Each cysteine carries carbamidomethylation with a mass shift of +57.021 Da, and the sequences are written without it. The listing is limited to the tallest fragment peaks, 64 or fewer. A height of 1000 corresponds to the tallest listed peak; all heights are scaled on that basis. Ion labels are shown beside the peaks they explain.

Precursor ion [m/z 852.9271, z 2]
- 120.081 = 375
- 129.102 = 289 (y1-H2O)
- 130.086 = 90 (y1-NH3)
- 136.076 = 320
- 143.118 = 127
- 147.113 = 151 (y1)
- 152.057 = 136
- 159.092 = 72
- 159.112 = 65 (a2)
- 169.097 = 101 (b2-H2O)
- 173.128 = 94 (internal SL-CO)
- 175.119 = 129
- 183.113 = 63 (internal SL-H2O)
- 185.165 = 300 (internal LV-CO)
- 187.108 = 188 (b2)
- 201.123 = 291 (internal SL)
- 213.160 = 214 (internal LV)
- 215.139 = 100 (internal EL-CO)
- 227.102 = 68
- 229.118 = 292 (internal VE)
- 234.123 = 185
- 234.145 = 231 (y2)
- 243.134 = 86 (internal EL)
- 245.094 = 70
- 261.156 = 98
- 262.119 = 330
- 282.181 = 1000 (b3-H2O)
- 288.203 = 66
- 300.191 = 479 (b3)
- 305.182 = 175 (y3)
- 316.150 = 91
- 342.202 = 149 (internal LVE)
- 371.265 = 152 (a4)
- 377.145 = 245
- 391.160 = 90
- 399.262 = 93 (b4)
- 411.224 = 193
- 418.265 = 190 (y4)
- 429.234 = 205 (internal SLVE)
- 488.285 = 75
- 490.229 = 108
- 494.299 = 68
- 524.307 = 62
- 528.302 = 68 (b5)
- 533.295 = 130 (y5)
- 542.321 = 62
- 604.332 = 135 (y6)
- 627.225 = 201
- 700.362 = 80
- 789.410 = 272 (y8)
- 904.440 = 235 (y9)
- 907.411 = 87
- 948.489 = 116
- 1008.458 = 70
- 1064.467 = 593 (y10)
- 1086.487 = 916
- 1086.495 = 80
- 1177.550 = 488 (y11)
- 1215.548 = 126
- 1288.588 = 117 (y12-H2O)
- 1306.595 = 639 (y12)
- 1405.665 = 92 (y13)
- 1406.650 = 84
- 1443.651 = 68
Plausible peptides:
1. VSLVELCDGQADLASK, 0.99
Formula: C71H121N19O27S; Monoisotopic mass: 1703.8400 Da; Explained intensity: 62%; Bond coverage: 13 of 15; Source protein: Constitutive coactivator of PPAR-gamma-like protein 2 (Fam120c, Q8C3F2); Residues the ladder does not order: V1-S2, G9-Q10

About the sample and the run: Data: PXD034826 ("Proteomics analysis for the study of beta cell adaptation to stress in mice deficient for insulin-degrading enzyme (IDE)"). Origin (species): Mus musculus. The study asks how deficiency of insulin-degrading enzyme (IDE) affects protein homeostasis and the unfolded protein response in pancreatic beta cells. Islets from three IDE knockout and three wild-type non-obese diabetic (NOD) mice were compared by label-free proteomics, each sample injected three times. Sample details: strain: NOD; material: pancreatic islets. Cleaved with trypsin. Instrument = timsTOF. Charge deconvolution was applied to those fragments whose charge was readable.